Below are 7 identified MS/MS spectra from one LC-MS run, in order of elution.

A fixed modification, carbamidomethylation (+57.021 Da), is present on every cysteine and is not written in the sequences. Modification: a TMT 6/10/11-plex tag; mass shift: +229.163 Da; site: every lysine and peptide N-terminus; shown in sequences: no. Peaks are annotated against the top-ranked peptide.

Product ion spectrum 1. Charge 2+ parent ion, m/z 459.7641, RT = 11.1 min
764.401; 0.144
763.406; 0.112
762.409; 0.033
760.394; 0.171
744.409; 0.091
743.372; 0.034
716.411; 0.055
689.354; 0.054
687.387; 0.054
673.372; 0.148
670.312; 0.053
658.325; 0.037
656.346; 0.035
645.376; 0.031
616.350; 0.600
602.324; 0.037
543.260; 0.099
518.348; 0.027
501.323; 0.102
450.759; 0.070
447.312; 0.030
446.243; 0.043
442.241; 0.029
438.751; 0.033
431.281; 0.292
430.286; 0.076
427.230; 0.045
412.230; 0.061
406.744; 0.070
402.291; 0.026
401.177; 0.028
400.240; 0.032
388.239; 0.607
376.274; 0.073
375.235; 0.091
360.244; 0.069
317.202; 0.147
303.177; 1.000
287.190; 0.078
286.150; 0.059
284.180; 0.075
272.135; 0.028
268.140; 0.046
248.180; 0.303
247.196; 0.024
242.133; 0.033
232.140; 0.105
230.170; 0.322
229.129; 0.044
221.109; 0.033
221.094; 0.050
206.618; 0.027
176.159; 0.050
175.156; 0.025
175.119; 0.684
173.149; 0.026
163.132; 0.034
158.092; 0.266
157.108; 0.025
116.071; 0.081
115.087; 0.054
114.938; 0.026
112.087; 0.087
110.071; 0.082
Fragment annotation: 175.119 (y1), 303.177 (y3), 602.324 (y6), 317.202 (b1), 430.286 (b2), 501.323 (b3), 616.350 (b4), 673.372 (b5), 744.409 (b6), 157.108 (y1-H2O), 158.092 (y1-NH3), 229.129 (y2-NH3), 286.150 (y3-NH3), 401.177 (y4-NH3), 402.291 (a2), 645.376 (a5), 716.411 (a6), 450.759 (parent-H2O++), 112.087 (immonium R-NH3), 230.170 (cleaved tag)
Putative IDs: {"SLADGAR": "99%"}
Intensity explained: 53%
Protein's organism: Oceanidesulfovibrio marinus
Order taken from the database: none

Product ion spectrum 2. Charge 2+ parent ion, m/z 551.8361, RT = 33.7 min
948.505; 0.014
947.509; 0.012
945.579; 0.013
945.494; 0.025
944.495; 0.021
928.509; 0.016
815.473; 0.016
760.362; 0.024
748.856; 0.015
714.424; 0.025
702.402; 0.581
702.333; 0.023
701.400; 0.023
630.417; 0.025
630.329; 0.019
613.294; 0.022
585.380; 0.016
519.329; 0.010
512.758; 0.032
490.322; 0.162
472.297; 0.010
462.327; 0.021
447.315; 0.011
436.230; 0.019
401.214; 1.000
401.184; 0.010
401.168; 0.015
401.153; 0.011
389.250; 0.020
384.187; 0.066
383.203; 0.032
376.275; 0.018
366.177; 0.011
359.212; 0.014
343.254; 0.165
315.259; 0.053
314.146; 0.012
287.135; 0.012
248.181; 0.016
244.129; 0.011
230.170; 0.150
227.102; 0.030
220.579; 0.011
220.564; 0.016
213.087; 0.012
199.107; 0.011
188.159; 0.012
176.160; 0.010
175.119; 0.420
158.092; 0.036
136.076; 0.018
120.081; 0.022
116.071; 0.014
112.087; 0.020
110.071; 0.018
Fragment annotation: 175.119 (y1), 389.250 (y3), 359.212 (b1), 472.297 (b2), 585.380 (b3), 714.424 (b4), 815.473 (b5), 158.092 (y1-NH3), 112.087 (immonium R-NH3), 230.170 (cleaved tag)
Putative IDs: {"ELIETLR": "99%"}
Intensity explained: 21%
Order taken from the database: none

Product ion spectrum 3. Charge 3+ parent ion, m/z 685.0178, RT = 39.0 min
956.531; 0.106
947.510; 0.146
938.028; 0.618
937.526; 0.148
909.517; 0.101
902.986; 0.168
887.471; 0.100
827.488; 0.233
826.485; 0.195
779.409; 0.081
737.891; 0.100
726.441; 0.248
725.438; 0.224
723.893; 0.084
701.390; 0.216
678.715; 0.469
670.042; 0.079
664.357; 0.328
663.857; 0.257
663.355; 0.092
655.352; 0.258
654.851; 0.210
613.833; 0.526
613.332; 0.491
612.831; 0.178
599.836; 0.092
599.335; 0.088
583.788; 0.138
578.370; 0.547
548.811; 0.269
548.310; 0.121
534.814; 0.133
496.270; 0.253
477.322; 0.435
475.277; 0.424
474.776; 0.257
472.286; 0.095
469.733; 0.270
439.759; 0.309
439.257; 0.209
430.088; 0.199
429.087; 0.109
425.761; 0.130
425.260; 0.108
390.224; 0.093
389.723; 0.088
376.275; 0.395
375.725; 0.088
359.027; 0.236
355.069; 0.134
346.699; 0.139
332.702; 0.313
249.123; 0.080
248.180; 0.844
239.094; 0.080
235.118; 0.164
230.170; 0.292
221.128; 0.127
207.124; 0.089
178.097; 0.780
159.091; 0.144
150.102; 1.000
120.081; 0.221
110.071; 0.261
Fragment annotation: 472.286 (y4), 701.390 (y7), 887.471 (y8), 496.270 (b2), 346.699 (b4++), 469.733 (b6++), 583.788 (b8++), 110.071 (immonium H), 159.091 (immonium W), 230.170 (cleaved tag)
Putative IDs: {"EHPVMDLDWGATPVTR": "90%"}
Intensity explained: 12%
Order taken from the database: E1-H2, P3-V4, M5-D6, L7-D8, G10-T12, P13-R16

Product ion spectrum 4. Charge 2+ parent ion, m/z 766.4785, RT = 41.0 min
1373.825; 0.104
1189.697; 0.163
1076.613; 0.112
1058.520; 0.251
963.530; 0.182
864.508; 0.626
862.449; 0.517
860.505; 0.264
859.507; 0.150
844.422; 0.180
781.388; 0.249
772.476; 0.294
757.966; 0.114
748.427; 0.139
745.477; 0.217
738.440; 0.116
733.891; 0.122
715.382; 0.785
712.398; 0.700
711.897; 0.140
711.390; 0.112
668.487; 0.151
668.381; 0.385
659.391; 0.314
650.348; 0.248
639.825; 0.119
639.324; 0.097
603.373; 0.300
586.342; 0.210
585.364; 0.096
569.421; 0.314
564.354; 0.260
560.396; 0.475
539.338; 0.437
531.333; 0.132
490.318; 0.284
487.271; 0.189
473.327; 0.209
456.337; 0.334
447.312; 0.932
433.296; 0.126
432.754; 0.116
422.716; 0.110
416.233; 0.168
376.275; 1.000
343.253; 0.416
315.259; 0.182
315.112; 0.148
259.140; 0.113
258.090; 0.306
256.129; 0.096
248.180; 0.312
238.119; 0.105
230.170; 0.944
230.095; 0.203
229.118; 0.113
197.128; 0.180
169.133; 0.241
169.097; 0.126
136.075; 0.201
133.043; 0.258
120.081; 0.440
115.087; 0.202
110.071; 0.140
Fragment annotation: 376.275 (y1), 564.354 (y3), 963.530 (y7), 1076.613 (y8), 1189.697 (y9), 343.253 (b1), 456.337 (b2), 569.421 (b3), 668.487 (b4), 586.342 (y9-H2O++), 315.259 (a1), 757.966 (parent-NH3++), 230.170 (cleaved tag)
Putative IDs: {"ILIVNADTSK": "99%"}
Intensity explained: 25%
Protein's organism: Oceanidesulfovibrio marinus
Order taken from the database: N5-D7, T8-S9

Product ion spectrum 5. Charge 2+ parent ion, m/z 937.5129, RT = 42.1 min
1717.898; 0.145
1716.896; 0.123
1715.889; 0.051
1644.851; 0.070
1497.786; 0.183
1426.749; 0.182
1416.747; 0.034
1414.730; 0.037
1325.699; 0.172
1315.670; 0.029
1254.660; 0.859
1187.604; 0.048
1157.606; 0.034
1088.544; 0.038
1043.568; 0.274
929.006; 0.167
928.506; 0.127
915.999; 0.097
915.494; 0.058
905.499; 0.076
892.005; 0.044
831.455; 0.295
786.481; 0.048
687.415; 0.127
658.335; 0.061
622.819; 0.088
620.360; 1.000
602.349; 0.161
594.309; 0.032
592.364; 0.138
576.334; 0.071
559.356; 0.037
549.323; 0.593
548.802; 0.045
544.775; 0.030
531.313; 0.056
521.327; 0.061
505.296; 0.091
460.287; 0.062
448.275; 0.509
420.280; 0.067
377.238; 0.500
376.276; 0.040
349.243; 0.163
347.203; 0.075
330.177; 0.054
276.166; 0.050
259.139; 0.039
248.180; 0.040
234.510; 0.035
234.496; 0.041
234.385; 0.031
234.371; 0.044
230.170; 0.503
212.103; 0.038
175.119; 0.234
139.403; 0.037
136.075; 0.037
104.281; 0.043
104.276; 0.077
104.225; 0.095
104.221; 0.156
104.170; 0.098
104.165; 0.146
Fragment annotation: 175.119 (y1), 276.166 (y2), 347.203 (y3), 460.287 (y4), 559.356 (y5), 687.415 (y7), 786.481 (y8), 1043.568 (y10), 1157.606 (y11), 1254.660 (y12), 1325.699 (y13), 1426.749 (y14), 1497.786 (y15), 377.238 (b1), 448.275 (b2), 549.323 (b3), 620.360 (b4), 831.455 (b6), 928.506 (b7), 1088.544 (b8), 1187.604 (b9), 1315.670 (b11), 1414.730 (b12), 259.139 (y2-NH3), 330.177 (y3-NH3), 531.313 (b3-H2O), 602.349 (b4-H2O), 349.243 (a1), 420.280 (a2), 521.327 (a3), 592.364 (a4), 929.006 (parent-NH3++), 212.103 (internal-PN), 230.170 (cleaved tag)
Putative IDs: {"FATAPNPCVGAVLATR": "99%"}
Intensity explained: 77%
Protein's organism: Oceanidesulfovibrio marinus
Order taken from the database: G10-A11

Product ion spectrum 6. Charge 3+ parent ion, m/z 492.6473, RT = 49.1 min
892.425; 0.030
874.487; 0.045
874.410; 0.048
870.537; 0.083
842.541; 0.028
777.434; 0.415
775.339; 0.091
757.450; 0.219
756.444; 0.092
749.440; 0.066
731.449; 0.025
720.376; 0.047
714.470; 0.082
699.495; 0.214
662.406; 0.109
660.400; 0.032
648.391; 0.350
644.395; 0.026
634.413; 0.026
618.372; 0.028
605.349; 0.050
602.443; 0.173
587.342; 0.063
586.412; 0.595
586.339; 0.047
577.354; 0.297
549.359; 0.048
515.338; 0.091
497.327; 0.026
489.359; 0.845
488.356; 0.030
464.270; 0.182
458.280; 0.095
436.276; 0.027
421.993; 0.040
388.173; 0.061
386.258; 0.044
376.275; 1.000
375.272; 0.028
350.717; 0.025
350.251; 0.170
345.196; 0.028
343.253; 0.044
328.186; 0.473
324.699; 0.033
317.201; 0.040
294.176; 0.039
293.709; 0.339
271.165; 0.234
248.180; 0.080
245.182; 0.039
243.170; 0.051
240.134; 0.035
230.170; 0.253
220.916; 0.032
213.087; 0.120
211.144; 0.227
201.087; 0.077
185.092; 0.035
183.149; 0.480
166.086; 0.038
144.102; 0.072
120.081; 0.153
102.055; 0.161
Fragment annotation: 376.275 (y1), 489.359 (y2), 245.182 (y2++), 602.443 (y3), 699.495 (y4), 350.251 (y4++), 317.201 (b1), 464.270 (b2), 577.354 (b3), 648.391 (b4), 777.434 (b5), 874.487 (b6), 436.276 (a2), 549.359 (a3), 749.440 (a5), 183.149 (internal-PL-CO), 201.087 (internal-AE), 211.144 (internal-PL), 102.055 (immonium E), 120.081 (immonium F), 230.170 (cleaved tag)
Putative IDs: {"SFIAEPLLK": "99%"}
Intensity explained: 58%
Order taken from the database: none

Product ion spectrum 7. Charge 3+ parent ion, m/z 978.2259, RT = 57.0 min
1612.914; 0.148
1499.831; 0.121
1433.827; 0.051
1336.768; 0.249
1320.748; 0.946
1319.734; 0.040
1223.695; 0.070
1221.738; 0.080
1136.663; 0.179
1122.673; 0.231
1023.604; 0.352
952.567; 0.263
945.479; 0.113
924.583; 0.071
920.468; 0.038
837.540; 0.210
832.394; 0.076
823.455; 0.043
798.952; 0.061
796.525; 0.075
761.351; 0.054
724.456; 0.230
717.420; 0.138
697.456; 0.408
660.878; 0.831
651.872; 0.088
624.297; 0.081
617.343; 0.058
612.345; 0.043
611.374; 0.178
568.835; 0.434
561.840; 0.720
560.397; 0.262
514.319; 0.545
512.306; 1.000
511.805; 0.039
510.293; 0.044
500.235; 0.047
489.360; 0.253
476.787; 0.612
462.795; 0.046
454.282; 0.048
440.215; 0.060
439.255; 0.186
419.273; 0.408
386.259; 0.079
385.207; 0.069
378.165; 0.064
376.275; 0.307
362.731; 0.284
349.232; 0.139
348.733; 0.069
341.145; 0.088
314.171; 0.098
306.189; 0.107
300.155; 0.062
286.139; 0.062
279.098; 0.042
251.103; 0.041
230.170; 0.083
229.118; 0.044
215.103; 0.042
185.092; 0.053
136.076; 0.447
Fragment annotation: 376.275 (y1), 489.360 (y2), 560.397 (y3), 697.456 (y4), 349.232 (y4++), 796.525 (y5), 924.583 (y6), 462.795 (y6++), 1136.663 (y8), 568.835 (y8++), 1223.695 (y9), 612.345 (y9++), 1320.748 (y10), 660.878 (y10++), 1433.827 (y11), 717.420 (y11++), 798.952 (y12++), 386.259 (b2), 514.319 (b3), 611.374 (b4), 724.456 (b5), 837.540 (b6), 952.567 (b7), 1023.604 (b8), 1122.673 (b9), 1221.738 (b10), 1336.768 (b11), 1499.831 (b12), 1612.914 (b13), 454.282 (y6-NH3++), 651.872 (y10-H2O++), 1319.734 (b11-NH3), 185.092 (internal-PS), 215.103 (internal-VD), 229.118 (internal-LD), 251.103 (internal-DY-CO), 279.098 (internal-DY), 286.139 (internal-DAV), 300.155 (internal-LDA), 314.171 (internal-VVD), 341.145 (internal-PDQ), 378.165 (internal-VDY), 385.207 (internal-DAVV), 439.255 (internal-PLLD), 440.215 (internal-PDQV), 510.293 (internal-PLLDA), 624.297 (internal-PSPDQV), 136.076 (immonium Y), 230.170 (cleaved tag)
Putative IDs: {"GVQPLLDAVVDYLPSPDQVHAIK": "99%"}
Intensity explained: 70%
Protein's organism: Oceanidesulfovibrio marinus
Order taken from the database: G1-V2, P16-D17

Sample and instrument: The sample comes from Oceanidesulfovibrio marinus. Sample conditions: run type: fraction series; strain: CS1; material: cells. Enzyme: trypsin. How were the spectra acquired? On Q Exactive Plus, using HCD.